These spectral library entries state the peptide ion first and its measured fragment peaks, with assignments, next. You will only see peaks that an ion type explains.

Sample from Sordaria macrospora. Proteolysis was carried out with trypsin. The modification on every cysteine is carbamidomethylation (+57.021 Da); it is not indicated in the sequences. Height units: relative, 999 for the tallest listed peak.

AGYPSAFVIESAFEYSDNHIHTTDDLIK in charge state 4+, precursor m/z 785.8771
219.149	51	internal FV-CO
238.119	255	internal PSA-H2O
243.133	146	internal IE
247.143	59	internal FV
249.123	170	internal FE-CO
256.129	385	internal PSA
260.196	249	y2
261.122	30	internal YP
277.118	293	internal FE
288.132	32	internal SAF-H2O
292.129	240	b3
306.146	182	internal SAF
318.142	31	internal GYP
318.182	105	internal AFV
342.202	38	internal VIE
373.280	275	y3
389.179	49	b4
403.197	519	internal PSAF
405.214	65	internal SAFV
435.189	45	internal ESAF
440.179	31	internal FEY
488.306	257	y4
502.266	718	internal PSAFV
547.246	70	b6
615.350	404	internal PSAFVI
694.319	229	b7
704.376	162	y6
711.352	60	y12^2
754.861	133	y13^2
765.390	57	a8
775.366	38	b8-H2O
793.385	375	b8
805.427	396	y7
892.420	42	y15-NH3^2
906.468	128	b9
924.468	108	y8-H2O
942.489	999	y8
965.947	52	y16-NH3^2
974.459	192	y16^2
1055.569	352	y9
1104.522	49	b11-H2O
1109.497	66	y19-NH3^2
1118.008	37	y19^2
1192.623	149	y10
1289.645	45	y11-NH3
1421.684	63	y12
1508.722	102	y13
1671.809	770	y14
1782.828	147	y15-H2O
1800.830	503	y15
2018.946	150	y17
2088.930	101	y18-NH3
2105.955	340	y18
2235.008	336	y19
2348.103	602	y20
Conf.: 99%

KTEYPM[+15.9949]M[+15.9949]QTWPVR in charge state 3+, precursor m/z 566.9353
136.076	260	Imm-Y
159.091	229	Imm-W
169.133	91	internal PV-CO
175.118	440	y1
197.128	101	internal PV
203.102	42	internal TE-CO
212.139	53	b2-H2O
213.087	31	internal TE-H2O
231.097	123	internal TE
245.095	128	internal PM[+15.9949]
274.187	67	y2
276.101	33	internal M[+15.9949]Q
310.155	146	b5^2
354.212	131	y3-NH3
359.191	72	b3
371.239	999	y3
383.676	95	b6^2
392.130	58	internal PM[+15.9949]M[+15.9949]
394.161	59	internal TEY
494.257	33	a4
504.246	90	b4-H2O
520.188	100	internal PM[+15.9949]M[+15.9949]Q
522.255	658	b4
557.319	814	y4
589.276	83	y9^2
658.366	815	y5
702.343	131	b6-CH4SO
766.346	276	b6
768.408	106	y6-H2O
769.393	196	y6-NH3
786.429	342	y6
915.448	36	y7-H2O
916.425	43	y7-NH3
933.457	130	y7
1016.494	33	y8-CH4SO
1113.543	40	y9-CH4SO
1159.530	71	y9-H2O
Conf.: 99%